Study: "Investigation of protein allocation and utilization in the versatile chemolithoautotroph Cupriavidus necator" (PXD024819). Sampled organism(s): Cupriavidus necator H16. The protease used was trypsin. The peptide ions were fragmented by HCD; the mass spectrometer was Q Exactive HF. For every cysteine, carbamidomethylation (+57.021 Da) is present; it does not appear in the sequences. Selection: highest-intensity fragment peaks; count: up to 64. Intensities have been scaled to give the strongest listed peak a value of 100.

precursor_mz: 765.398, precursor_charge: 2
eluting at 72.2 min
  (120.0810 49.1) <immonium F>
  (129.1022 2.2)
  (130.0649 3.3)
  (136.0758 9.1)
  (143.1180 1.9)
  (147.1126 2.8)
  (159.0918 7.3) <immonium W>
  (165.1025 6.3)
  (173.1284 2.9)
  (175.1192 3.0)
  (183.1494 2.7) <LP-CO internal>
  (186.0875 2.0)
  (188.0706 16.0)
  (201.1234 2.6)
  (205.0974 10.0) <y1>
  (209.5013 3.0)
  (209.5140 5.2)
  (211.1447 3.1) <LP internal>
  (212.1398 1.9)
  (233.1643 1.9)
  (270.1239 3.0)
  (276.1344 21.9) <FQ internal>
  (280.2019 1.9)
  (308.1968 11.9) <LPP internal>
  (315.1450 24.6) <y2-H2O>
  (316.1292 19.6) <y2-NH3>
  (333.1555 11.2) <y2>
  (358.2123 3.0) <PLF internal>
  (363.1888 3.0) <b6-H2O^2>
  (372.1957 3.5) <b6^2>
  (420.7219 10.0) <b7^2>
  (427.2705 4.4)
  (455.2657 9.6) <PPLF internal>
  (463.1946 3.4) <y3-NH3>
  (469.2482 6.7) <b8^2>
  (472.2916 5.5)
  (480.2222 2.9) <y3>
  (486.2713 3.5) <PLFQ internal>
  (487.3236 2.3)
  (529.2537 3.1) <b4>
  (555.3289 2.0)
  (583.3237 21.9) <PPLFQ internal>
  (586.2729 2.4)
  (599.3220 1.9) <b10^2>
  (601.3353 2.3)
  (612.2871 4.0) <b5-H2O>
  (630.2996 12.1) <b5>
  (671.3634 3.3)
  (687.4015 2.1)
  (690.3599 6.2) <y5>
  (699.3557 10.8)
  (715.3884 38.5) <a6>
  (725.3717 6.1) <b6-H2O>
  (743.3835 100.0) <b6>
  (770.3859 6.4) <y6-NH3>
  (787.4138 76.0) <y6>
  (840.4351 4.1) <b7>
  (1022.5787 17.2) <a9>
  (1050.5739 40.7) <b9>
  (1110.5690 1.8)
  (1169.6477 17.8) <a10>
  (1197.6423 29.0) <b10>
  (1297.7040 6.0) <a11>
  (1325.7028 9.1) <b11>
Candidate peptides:
1. RDAWTLPPLFQW (99%)
PTMs: none | Chemical formula: C75H104N18O17 | Theoretical neutral mass: 1528.7827 Da | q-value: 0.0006 | Protein: Phosphoribosylformylglycinamidine cyclo-ligase (purM, Q0K769) | Location: 275-286 | Organism: Cupriavidus necator | Observed mass: 1528.781 Da | Peptide ends: one end was not made by the enzyme